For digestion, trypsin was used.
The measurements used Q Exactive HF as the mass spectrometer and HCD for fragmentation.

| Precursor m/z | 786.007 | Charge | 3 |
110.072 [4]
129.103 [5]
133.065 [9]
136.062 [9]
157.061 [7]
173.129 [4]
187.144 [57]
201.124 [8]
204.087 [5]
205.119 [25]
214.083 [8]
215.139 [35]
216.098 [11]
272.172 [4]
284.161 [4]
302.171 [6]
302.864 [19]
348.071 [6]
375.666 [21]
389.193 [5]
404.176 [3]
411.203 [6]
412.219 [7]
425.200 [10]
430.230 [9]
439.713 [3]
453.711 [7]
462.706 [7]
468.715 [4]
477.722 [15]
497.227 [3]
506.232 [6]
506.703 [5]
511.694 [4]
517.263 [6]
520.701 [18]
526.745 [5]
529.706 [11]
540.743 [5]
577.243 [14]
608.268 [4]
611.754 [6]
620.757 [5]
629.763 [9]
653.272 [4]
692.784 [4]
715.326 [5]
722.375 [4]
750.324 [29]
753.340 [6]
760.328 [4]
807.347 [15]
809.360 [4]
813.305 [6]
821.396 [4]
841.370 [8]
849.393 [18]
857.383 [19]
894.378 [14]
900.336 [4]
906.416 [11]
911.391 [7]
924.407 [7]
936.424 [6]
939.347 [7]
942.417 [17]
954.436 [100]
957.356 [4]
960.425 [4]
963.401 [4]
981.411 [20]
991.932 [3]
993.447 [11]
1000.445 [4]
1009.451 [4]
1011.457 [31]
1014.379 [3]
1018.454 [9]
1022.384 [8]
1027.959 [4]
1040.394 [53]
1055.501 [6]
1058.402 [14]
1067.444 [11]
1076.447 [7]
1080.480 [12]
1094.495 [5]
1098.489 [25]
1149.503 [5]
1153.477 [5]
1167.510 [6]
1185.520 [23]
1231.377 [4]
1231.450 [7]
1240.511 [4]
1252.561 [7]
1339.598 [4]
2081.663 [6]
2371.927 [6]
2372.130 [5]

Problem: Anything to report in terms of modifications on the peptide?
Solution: Yes, this peptide has phosphorylation on S6.

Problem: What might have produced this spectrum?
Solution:
1. TLSQSS(+79.97)ESGTLSSGPPGHTMEVS 90%

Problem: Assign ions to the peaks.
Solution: 110.072 is immonium H; 173.129 is int(LS-CO); 187.144 is a2; 201.124 is int(LS); 205.119 is y2; 215.139 is b2; 216.098 is int(SQ); 284.161 is b3-H2O; 302.171 is b3; 389.193 is int(PPGH); 412.219 is b4-H2O; 430.230 is b4; 468.715 is y9-H2O++; 477.722 is y9++; 497.227 is y10-H2O++; 506.232 is y10++; 517.263 is b5; 540.743 is y11-H2O++; 653.272 is int(PGHTME); 715.326 is b7-H3PO4; 753.340 is p-H3PO4+++; 760.328 is y7; 813.305 is b7; 857.383 is y8; 900.336 is b8; 936.424 is y9-H2O; 939.347 is b9-H2O; 954.436 is y9; 957.356 is b9; 960.425 is b10-H3PO4; 993.447 is y10-H2O; 1011.457 is y10; 1040.394 is b10-H2O; 1058.402 is b10; 1067.444 is b21-H2O++; 1076.447 is b21++; 1080.480 is y11-H2O; 1098.489 is y11; 1153.477 is b11-H2O; 1167.510 is y12-H2O; 1185.520 is y12; 1240.511 is b12-H2O

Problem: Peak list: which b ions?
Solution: b2, b3, b4, b5, b7, b8, b9, b10 and b21.

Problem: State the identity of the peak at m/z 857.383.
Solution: You are looking at y8 at m/z 857.383, which corresponds to the last 8 residues (PGHTMEVS), charge 1+.

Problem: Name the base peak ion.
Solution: m/z 954.436 is assigned as y9, that is, the last 9 residues (PPGHTMEVS), charge 1+.